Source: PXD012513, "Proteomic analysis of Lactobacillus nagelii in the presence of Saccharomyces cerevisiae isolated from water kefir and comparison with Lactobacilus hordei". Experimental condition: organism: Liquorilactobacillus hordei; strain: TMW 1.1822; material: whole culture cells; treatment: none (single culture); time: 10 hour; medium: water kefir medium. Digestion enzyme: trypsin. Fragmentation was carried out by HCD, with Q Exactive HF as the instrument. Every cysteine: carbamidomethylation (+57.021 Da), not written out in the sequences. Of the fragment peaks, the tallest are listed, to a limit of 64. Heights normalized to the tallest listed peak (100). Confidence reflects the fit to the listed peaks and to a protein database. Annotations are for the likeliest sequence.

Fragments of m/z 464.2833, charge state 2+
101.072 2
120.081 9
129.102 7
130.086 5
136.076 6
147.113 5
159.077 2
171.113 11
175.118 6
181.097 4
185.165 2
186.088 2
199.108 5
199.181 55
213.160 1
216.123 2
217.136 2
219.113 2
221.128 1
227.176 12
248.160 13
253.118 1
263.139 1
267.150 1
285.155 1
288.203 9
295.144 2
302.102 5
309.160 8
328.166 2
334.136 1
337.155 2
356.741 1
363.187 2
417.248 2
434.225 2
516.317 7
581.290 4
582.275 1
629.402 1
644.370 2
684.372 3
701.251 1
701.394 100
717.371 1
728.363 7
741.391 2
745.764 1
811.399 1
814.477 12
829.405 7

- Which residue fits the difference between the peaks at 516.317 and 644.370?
  The difference is 128.053, which corresponds to glutamine (Q), residue mass 128.059.

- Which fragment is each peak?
  175.118 y_1 | 288.203 y_2 | 417.248 y_3 | 516.317 y_4 | 644.370 y_5 | 701.394 y_6 | 814.477 y_7 | 227.176 b_2 | 684.372 y_6-NH3 | 199.181 a_2 | 171.113 IG internal | 186.088 GQ internal | 285.155 GQV internal | 101.072 Q immonium

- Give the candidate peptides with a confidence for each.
  IIGQVEIR
How sure: very strong, 99%

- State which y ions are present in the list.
  y1, y2, y3, y4, y5, y6 and y7.

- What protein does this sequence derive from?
  Translation initiation factor IF-2 (infB, A0A3S6QUA8, Liquorilactobacillus hordei), residues 697 to 704.

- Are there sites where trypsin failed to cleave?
  It has none.

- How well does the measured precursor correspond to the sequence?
  The calculated m/z is 464.2847, so the error is -3.1 ppm.